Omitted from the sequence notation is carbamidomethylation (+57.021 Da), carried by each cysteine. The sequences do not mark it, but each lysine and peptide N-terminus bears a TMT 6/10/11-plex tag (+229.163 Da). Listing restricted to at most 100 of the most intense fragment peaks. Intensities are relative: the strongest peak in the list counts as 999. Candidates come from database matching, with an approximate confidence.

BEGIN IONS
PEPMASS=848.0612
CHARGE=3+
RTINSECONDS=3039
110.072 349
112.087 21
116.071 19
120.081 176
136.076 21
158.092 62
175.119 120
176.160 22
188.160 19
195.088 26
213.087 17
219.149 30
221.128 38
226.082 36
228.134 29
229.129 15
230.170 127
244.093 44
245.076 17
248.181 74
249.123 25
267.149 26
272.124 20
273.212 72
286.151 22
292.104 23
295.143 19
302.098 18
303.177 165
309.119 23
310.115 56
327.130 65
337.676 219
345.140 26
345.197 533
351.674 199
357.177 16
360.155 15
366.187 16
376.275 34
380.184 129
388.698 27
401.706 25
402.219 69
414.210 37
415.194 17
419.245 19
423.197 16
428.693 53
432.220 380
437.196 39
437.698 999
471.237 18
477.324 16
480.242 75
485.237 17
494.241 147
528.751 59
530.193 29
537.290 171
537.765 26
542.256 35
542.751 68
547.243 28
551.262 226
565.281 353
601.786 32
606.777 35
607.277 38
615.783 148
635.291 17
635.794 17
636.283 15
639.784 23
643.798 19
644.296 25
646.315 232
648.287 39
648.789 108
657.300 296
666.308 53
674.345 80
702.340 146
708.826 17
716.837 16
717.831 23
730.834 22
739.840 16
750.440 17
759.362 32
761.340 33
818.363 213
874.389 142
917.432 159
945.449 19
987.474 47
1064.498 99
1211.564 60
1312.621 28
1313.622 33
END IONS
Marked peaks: 110.072 (H immonium); 112.087 (R-NH3 immonium); 120.081 (F immonium); 136.076 (Y immonium); 158.092 (y1-NH3); 175.119 (y1); 195.088 (internal HG); 221.128 (internal TF-CO); 226.082 (internal NE-H2O); 228.134 (internal LN); 229.129 (y2-NH3); 230.170 (intact tag); 244.093 (internal NE); 245.076 (internal DE); 249.123 (internal TF); 267.149 (internal FF-CO); 272.124 (internal VGD); 286.151 (y3-NH3); 295.143 (internal FF); 302.098 (internal DEG); 303.177 (y3); 310.115 (internal HGD); 327.130 (internal NET-H2O); 345.140 (internal NET); 345.197 (b1); 351.674 (b4 2+); 357.177 (internal LNE); 380.184 (b5 2+); 402.219 (b2); 414.210 (y4-H2O); 415.194 (y4-NH3); 423.197 (internal HGDL); 428.693 (b6-H2O 2+); 432.220 (y4); 437.698 (b6 2+); 485.237 (b7-H2O 2+); 494.241 (b7 2+); 537.290 (a3); 542.256 (b8-H2O 2+); 542.751 (b8-NH3 2+); 547.243 (y5); 551.262 (b8 2+); 565.281 (b3); 606.777 (b9-H2O 2+); 607.277 (b9-H2O 2+ M+1); 615.783 (b9 2+); 646.315 (y6); 657.300 (b10-H2O 2+); 666.308 (b10 2+); 674.345 (a4); 702.340 (b4); 730.834 (b11-H2O 2+); 739.840 (b11 2+); 759.362 (b5); 761.340 (y7); 818.363 (y8); 874.389 (b6); 917.432 (y9); 987.474 (b7); 1064.498 (y10); 1211.564 (y11); 1312.621 (y12); 1313.622 (y12 M+1)
Leading candidate: N(deam)GYHGDLNETFFVGDVDEGAR (99%)
Mods: deamidation on N1 | Chemical formula: C108[13C]4H161N28[15N]O39 | Calculated monoisotopic mass: 2541.1611 Da | Mass error: +0.3 ppm | Matched intensity: 84% | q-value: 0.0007

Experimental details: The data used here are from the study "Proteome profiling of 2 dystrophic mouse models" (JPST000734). Taxonomy: Mus musculus. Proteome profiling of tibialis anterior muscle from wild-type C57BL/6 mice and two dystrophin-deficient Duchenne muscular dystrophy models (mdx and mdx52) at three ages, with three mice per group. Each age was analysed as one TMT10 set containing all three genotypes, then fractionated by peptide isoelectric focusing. Recorded for this sample: strain: C57BL/6 background; material: tibialis anterior muscle; health: mixed: healthy and Duchenne muscular dystrophy models; time: 16 weeks of age; multiplexed genotypes: wild type, mdx, mdx52 (3 mice each); fraction: IEF fraction 06. Cleavage enzyme: trypsin. Precursors were fragmented using HCD; instrument: Q Exactive.